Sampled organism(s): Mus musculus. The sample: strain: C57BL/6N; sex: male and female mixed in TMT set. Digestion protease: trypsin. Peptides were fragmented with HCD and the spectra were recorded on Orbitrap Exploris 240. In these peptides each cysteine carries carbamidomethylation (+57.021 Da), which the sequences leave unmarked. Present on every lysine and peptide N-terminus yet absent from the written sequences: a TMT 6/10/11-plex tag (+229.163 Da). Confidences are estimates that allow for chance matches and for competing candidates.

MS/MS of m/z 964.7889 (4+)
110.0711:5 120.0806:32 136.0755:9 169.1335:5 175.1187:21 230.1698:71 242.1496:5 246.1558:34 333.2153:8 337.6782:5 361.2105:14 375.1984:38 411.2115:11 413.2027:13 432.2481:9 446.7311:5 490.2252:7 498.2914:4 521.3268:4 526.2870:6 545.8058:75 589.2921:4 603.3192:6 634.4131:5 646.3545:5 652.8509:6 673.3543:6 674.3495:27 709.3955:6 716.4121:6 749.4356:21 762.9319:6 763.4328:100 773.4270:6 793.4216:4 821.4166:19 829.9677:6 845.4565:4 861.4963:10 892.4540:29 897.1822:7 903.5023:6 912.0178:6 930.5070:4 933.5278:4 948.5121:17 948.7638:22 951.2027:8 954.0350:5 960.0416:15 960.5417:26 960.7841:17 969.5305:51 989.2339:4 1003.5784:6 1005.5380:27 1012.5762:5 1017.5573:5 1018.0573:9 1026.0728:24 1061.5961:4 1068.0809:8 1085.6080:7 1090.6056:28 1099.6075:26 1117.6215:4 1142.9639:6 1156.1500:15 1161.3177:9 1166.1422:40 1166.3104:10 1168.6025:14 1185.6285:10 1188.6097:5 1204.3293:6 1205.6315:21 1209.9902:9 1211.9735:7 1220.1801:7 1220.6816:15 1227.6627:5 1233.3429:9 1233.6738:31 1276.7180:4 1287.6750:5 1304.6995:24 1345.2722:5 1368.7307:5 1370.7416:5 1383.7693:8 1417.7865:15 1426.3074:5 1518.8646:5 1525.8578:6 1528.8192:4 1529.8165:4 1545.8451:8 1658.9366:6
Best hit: MANQFALYKPVTDLFLQLVDSGKVDEAR, probability 0.99
Formula: C167[13C]12H286N39[15N]3O49S; Calculated mass: 3855.1213 Da; Explained intensity: 80%; Bond coverage: 25 of 27; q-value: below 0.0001; Source protein: Leucine-rich PPR motif-containing protein, mitochondrial (Lrpprc, Q6PB66); Position in protein: 1242-1269; Taxon: Mus musculus; Residues whose order the peaks leave open: N3-Q4, G22-K23
Annotation: b9++ 763.4328, y8++ 545.8058, whole tag 230.1698, b13++ 969.5305, y19++ 1166.1422, y3+ 375.1984, y2+ 246.1558, imm. F 120.0806, b6+ 892.4540, y8+ 1090.6056, b7+ 1005.5380, b4+ 674.3495, b15++ 1099.6075, y15++ isotope 960.5417, b14++ 1026.0728, y10+ 1304.6995, y1+ 175.1187, y9+ 1205.6315, b5+ 821.4166, y15++ 960.0416, b16++ 1156.1500, b17++ isotope 1220.6816, y11+ 1417.7865, b8+ 1168.6025, b1+ 361.2105, int. PVTD 413.2027, b11++ 861.4963, b2+ 432.2481, y16++ isotope 1018.0573, imm. Y 136.0755, b25+++ 1161.3177, y17++ 1068.0809, a1+ 333.2153, y12+ 1545.8451, b20++ 1383.7693, y21+++ 951.2027, y4+ 490.2252, b17++ 1220.1801, y10++ 652.8509, y12++ 773.4270, int. PVTDLF 673.3543, y14++ 903.5023, y9++ 603.3192, y7+ 1003.5784, y13++ 829.9677, y11++ 709.3955, int. PVTDL 526.2870, y13+ 1658.9366, b12++ 912.0178, b26+++ 1204.3293, b9+ 1525.8578, y21++ 1426.3074, y10-NH3+ 1287.6750, int. LQ 242.1496, y16++ 1017.5573, y23+++ 1012.5762, y9-NH3+ 1188.6097, int. LYK 634.4131, a4+ 646.3545, y5+ 589.2921, int. YK 521.3268, y12-NH3+ isotope 1529.8165, y24+++ 1061.5961, y12-NH3+ 1528.8192, b18++ 1276.7180, a5+ 793.4216, y18++ 1117.6215